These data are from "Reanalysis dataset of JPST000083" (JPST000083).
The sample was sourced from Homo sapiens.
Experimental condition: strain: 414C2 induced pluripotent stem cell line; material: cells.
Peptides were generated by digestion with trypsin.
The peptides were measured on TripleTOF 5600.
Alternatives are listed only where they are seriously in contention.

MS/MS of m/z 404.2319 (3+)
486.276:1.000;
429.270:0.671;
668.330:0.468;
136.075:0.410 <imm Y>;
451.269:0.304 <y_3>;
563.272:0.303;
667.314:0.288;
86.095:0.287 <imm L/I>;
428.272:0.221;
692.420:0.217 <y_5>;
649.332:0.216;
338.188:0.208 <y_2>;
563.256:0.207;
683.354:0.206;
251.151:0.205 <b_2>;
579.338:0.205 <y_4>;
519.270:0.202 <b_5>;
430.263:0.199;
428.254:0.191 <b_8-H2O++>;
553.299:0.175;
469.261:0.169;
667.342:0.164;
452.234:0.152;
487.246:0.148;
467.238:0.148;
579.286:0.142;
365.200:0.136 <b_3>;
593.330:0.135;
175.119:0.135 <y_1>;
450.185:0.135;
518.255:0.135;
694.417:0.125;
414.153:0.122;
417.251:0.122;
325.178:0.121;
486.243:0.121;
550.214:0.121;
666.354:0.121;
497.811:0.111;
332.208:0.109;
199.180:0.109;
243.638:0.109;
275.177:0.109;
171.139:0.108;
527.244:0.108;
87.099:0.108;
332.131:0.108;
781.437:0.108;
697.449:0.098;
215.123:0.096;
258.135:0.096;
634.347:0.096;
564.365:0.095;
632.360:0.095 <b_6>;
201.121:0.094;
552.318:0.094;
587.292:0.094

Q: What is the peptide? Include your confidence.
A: HLNPGLQLYR
Match confidence: confident
Runners-up: n/a

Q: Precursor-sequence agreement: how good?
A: Calculated m/z: 404.2279; error: +9.9 ppm.